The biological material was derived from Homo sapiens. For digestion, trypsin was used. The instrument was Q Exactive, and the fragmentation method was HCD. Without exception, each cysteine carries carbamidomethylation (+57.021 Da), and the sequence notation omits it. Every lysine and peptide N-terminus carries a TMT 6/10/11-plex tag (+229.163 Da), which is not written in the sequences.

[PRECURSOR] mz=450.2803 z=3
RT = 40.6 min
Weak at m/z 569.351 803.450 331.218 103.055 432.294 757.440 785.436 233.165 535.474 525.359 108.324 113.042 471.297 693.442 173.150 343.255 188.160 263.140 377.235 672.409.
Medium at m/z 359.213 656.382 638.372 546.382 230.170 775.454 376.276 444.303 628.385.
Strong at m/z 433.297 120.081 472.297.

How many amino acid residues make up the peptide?
The peptide has 8 residues.

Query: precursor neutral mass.
Multiplying (m/z − 1.00728) by 3 gives a neutral mass of 1347.819 Da.

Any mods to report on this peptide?
Negative.

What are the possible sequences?
#1 ELPSFLGK (99%)

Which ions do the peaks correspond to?
y1 at 376.276 | y2 at 433.297 | y3 at 546.382 | b1 at 359.213 | b2 at 472.297 | b3 at 569.351 | b4 at 656.382 | b5 at 803.450 | b4-H2O at 638.372 | b5-H2O at 785.436 | a1 at 331.218 | a2 at 444.303 | a4 at 628.385 | a5 at 775.454 | F immonium at 120.081 | cleaved tag at 230.170

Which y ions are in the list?
y1, y2 and y3.

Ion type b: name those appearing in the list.
b1, b2, b3, b4 and b5.

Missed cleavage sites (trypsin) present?
No.